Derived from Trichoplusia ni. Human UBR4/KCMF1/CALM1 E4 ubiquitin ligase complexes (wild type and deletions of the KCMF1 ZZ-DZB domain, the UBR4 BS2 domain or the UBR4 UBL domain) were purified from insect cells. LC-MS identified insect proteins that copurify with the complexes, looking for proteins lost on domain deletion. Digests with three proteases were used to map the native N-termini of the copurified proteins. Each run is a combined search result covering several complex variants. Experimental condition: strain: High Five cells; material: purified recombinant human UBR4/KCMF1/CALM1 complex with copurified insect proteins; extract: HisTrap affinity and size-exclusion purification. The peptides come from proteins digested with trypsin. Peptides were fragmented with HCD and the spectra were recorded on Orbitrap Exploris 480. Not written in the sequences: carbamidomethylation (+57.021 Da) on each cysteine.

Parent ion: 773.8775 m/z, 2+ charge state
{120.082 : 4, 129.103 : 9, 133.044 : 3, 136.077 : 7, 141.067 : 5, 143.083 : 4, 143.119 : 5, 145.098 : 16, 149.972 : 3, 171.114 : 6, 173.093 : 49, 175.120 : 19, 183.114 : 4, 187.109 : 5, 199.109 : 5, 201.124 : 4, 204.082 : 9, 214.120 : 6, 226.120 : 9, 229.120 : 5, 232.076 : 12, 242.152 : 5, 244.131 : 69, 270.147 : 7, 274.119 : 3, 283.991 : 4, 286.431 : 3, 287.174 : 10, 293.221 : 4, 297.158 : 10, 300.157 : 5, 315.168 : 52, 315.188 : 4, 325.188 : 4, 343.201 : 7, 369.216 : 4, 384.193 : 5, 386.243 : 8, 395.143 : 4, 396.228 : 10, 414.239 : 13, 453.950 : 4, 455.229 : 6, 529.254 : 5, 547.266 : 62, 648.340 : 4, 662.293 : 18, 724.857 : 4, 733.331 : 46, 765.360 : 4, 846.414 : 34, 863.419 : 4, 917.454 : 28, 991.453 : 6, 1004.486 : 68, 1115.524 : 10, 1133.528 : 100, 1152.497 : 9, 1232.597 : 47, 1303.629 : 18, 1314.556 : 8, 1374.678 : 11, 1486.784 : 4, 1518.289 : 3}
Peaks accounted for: y1 +R = 175.120, y4 +GWE = 547.266, y5 +D = 662.293, y6 +A = 733.331, y7 +L = 846.414, y8 +A = 917.454, y9 +S = 1004.486, y10 +E = 1133.528, y11 +V = 1232.597, y12 +A = 1303.629, y13 +A = 1374.678, b2 +TA = 173.093, b3 +A = 244.131, b4 +A = 315.168, b5 +V = 414.239, y4-H2O = 529.254, y10-H2O = 1115.524, b3-H2O = 226.120, b4-H2O = 297.158, b5-H2O = 396.228, a2 = 145.098, a4 = 287.174, a5 = 386.243, internal-AA = 143.083, internal-AV-CO = 143.119, internal-AV = 171.114, internal-VE-CO = 201.124, internal-AAA = 214.120, internal-VE = 229.120, internal-AAV = 242.152, internal-AVE = 300.157, internal-SALA = 343.201
Sequence: TAAAVESALADGWER [99%]
Mods: none
Formula: C66H103N19O24
Calculated monoisotopic mass: 1545.7423 Da
Error: -1.2 ppm
Share of listed intensity explained: 82%
Bond coverage: 11 of 14
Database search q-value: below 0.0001
From protein: Enhancer of mRNA-decapping protein 4 isoform X1 (LOC113501101, A0A7E5WB31)
Residues: 974-988